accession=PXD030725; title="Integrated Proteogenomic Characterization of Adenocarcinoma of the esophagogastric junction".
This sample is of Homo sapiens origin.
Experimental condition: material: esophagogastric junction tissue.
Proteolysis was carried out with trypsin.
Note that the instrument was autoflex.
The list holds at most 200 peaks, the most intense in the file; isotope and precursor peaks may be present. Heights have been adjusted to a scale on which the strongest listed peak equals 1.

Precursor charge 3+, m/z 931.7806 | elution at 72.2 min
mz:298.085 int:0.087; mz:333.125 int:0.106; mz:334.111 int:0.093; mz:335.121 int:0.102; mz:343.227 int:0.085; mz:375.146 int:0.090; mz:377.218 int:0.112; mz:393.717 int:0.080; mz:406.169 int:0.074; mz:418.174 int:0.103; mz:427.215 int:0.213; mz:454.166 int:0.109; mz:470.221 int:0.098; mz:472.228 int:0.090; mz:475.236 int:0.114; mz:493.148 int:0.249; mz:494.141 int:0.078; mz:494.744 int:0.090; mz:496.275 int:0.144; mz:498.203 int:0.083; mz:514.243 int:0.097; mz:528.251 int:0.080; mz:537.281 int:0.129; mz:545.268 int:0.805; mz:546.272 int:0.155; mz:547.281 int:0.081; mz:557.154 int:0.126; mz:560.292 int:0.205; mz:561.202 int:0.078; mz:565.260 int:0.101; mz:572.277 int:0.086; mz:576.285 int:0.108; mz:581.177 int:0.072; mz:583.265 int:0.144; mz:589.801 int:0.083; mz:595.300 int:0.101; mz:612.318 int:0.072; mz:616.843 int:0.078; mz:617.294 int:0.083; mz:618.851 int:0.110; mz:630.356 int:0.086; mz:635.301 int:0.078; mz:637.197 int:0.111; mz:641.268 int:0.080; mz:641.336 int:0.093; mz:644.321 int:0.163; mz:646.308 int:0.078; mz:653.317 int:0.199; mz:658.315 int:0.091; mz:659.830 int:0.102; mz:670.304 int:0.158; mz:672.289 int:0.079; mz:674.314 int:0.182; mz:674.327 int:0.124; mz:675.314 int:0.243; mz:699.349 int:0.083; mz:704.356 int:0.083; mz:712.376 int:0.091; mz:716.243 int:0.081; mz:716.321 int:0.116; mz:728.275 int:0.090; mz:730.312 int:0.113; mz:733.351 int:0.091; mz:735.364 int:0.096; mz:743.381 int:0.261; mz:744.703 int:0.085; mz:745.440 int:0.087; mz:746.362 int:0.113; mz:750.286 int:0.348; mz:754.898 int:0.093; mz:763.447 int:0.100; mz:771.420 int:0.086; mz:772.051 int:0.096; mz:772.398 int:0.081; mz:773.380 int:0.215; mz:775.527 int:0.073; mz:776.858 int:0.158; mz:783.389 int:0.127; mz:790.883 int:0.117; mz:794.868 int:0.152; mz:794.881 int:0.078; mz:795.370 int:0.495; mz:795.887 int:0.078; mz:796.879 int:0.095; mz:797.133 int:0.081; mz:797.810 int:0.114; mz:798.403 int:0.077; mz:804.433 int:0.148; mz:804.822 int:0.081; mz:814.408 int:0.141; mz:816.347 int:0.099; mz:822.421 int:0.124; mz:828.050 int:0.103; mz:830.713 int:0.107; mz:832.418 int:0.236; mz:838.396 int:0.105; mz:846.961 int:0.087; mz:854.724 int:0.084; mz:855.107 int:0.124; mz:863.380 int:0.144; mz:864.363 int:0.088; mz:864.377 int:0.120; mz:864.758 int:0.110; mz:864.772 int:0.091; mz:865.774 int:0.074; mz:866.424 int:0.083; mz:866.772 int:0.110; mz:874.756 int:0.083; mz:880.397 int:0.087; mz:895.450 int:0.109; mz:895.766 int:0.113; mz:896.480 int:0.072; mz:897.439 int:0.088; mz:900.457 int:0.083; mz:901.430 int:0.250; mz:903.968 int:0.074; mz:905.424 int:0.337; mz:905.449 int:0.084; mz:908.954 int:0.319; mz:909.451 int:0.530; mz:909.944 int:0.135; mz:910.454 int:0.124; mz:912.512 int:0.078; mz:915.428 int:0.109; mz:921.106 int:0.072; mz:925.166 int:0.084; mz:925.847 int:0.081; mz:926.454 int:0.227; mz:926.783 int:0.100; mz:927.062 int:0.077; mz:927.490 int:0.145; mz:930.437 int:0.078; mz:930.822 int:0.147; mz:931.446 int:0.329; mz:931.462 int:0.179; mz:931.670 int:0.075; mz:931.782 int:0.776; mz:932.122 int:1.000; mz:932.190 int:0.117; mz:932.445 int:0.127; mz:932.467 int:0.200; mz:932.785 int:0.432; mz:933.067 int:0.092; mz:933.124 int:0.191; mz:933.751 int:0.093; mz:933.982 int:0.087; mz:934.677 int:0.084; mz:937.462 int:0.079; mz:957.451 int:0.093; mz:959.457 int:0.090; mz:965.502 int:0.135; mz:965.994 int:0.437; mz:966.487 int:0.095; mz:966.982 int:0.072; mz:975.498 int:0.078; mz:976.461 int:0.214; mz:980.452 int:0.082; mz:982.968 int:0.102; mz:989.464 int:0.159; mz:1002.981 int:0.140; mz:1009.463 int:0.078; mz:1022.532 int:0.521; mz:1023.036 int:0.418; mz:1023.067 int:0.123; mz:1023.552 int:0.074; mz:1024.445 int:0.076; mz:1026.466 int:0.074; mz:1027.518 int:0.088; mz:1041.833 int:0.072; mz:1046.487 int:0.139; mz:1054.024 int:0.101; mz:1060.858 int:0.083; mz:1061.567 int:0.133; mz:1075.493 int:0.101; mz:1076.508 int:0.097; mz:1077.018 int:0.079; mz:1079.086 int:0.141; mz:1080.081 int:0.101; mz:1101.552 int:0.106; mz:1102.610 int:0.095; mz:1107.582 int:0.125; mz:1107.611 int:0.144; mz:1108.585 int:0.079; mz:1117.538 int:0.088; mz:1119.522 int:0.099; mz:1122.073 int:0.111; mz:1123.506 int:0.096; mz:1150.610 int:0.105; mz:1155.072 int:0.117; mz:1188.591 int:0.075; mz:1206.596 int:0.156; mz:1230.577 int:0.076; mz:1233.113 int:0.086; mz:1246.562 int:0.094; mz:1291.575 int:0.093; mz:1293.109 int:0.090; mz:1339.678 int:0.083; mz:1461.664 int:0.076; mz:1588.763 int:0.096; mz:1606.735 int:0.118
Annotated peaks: y12++ = 712.376; y14++ +GY = 822.421; y16++ +SS = 909.451; y17++ +I = 965.994; y18++ +I = 1022.532; y19++ +L = 1079.086; y20++ +G = 1107.582; y23+++ +MC[Carbamidomethyl]S = 864.758; b3+ +NSM = 333.125; b4+ +C[Carbamidomethyl] = 493.148; b6+ +SG = 637.197; b7+ +L = 750.286; b8+ +I = 863.380; b9+ +I = 976.461; y16-H2O++ = 900.457; b9-NH3+ = 959.457; b19-H2O++ = 1046.487; b8+ M+1 = 864.377; y18++ M+1 = 1023.036
Best hit: NSMC[Carbamidomethyl]SGLIISSGYQ[Deamidated]C[Carbamidomethyl]THVLPILEGR, more likely than not, 80%